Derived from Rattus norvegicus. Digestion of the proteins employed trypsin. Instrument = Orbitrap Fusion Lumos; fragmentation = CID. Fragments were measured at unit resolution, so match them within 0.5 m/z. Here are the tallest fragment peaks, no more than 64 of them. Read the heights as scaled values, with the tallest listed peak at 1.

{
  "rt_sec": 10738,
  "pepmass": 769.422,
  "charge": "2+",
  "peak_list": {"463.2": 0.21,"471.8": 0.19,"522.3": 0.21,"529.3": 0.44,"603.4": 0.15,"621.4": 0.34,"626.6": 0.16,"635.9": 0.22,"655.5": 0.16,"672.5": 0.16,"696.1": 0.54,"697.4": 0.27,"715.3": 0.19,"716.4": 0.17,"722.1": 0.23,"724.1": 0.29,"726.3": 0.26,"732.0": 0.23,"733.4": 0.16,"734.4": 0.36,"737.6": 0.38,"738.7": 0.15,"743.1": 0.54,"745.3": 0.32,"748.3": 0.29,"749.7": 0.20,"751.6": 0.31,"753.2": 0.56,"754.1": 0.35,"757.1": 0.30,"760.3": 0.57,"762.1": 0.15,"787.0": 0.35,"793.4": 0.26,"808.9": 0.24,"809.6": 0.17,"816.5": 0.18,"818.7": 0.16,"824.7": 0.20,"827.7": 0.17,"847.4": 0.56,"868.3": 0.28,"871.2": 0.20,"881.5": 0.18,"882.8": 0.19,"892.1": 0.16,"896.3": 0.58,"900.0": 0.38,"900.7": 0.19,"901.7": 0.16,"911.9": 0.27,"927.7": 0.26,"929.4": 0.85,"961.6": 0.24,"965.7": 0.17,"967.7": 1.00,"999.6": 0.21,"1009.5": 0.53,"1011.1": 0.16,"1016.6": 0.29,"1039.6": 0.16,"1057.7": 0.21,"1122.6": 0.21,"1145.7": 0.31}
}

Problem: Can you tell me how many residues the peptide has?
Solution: It contains 11 residues.

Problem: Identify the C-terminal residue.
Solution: The residue is arginine (R).

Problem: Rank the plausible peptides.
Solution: {"(tmt)-YESLASELLQR": "almost certain"}

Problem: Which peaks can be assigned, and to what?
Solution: 529.3 -> y4, 745.3 -> y6, 816.5 -> y7, 929.4 -> y8, 1016.6 -> y9, 1145.7 -> y10, 522.3 -> b2, 793.4 -> b5, 1009.5 -> b7, 1122.6 -> b8, 760.3 -> parent-H2O++

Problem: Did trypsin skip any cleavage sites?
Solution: No missed sites.